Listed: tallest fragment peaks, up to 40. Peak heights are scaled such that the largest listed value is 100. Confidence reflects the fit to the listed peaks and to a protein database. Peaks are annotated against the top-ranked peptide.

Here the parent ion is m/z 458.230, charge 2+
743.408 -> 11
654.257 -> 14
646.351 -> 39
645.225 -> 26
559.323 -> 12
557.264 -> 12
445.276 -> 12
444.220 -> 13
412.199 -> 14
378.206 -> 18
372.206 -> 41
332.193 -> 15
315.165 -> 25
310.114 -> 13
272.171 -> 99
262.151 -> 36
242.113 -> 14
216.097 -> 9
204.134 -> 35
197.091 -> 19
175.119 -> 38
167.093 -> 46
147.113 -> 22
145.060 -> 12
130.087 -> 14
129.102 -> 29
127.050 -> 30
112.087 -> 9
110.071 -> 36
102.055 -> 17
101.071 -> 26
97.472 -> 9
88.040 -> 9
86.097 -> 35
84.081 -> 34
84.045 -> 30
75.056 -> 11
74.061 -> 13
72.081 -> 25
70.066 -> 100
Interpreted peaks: imm P = 70.066 | imm Q-NH3 = 84.045 | imm K-NH3 = 84.081 | imm L/I = 86.097 | imm D = 88.040 | imm Q = 101.071 | y1-H2O = 129.102 | y1-NH3 = 130.087 | a1 = 145.060 | y1 = 147.113 | y2 = 204.134 | a2 = 242.113 | y3-NH3 = 315.165 | y3 = 332.193 | y7++ = 372.206 | y4 = 445.276 | y5 = 559.323 | y6 = 646.351 | y7 = 743.408
Interpretation: [Carbamidomethyl]-DPSNLQGK
Match probability: 85%
Alternatives: D[Carbamidomethyl]PSNLQGK (5%)
Too few site-determining ions to place the modification firmly.
Modifications: carbamidomethylation on the N-terminus
Intensity explained: 50%
Protein: Spectrin alpha chain, non-erythrocytic 1 (Sptan1, P16546)
Species: Mus musculus
Residues the ladder does not order: none

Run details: Sample source (organism): Mus musculus. The sample: genotype: wild type. Proteolytic enzyme: trypsin. MS instrument: Q Exactive Plus | fragmentation: HCD.